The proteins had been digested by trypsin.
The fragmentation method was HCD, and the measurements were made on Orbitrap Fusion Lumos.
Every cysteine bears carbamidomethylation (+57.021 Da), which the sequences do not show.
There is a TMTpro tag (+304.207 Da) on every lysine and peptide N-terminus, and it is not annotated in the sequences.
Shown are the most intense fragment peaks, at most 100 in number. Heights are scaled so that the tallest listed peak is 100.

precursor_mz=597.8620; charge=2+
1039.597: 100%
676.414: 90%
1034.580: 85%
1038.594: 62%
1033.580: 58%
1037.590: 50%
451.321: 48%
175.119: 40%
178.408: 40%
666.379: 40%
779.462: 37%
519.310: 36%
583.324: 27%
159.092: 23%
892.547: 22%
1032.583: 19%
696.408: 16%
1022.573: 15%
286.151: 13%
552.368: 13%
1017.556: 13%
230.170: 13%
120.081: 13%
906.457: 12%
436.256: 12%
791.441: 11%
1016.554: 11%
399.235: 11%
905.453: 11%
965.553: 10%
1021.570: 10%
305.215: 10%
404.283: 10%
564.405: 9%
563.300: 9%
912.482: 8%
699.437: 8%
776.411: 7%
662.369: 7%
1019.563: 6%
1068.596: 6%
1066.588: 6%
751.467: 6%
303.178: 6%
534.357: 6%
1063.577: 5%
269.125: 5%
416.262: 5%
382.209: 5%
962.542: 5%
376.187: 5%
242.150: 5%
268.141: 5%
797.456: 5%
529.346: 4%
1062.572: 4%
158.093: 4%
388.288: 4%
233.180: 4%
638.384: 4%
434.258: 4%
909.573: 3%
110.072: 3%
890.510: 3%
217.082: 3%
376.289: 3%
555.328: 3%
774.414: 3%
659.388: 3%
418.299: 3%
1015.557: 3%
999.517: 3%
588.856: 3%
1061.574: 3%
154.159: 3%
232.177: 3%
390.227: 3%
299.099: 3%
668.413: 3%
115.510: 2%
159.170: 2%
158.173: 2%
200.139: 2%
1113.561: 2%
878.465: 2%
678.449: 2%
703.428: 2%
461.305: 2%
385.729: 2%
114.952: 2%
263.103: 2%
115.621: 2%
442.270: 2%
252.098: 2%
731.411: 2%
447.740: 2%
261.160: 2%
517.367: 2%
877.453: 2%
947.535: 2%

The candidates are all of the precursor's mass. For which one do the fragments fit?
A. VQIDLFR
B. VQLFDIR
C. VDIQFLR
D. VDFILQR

Candidate D. b and y ions matched to peaks: 3 for A, 3 for B, 5 for C and 11 for D.

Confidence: firm, 99%
Fragment annotation:
- 175.12: y1 +R
- 303.18: y2 +Q
- 416.26: y3 +L
- 529.35: y4 +I
- 676.41: y5 +F
- 791.44: y6 +D
- 404.28: b1 +V
- 519.31: b2 +D
- 666.38: b3 +F
- 779.46: b4 +I
- 892.55: b5 +L
- 158.09: y1-NH3
- 286.15: y2-NH3
- 399.24: y3-NH3
- 659.39: y5-NH3
- 774.41: y6-NH3
- 376.29: a1
- 638.38: a3
- 751.47: a4
- 588.86: parent-H2O^2
- 376.19: int(DFI)
- 120.08: immonium F
- 305.22: intact tag